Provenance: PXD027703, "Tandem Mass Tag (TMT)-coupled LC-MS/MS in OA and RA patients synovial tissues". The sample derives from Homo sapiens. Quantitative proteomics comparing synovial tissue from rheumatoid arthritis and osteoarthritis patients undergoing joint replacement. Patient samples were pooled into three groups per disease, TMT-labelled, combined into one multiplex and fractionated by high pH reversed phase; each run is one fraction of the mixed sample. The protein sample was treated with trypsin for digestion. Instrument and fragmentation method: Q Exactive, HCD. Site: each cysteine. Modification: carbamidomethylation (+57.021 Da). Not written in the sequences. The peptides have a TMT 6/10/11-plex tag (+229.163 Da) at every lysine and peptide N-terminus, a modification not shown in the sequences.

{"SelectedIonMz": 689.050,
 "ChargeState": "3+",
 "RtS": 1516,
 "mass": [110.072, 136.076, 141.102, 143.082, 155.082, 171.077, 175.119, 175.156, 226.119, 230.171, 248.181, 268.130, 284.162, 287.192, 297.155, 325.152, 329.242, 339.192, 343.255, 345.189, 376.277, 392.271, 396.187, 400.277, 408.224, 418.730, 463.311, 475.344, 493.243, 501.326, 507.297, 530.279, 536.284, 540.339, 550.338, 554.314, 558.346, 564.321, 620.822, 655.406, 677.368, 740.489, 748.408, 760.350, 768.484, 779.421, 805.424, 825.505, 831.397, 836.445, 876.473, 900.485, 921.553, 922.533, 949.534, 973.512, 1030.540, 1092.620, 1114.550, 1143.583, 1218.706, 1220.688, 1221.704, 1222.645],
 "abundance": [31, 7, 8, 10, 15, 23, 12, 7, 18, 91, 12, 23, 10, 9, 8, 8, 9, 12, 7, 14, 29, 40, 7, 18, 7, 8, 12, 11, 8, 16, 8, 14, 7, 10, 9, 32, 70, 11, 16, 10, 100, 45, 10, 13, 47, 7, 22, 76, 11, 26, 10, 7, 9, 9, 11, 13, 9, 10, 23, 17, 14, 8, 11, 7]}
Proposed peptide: not identified
Precursor neutral mass: 2064.128 Da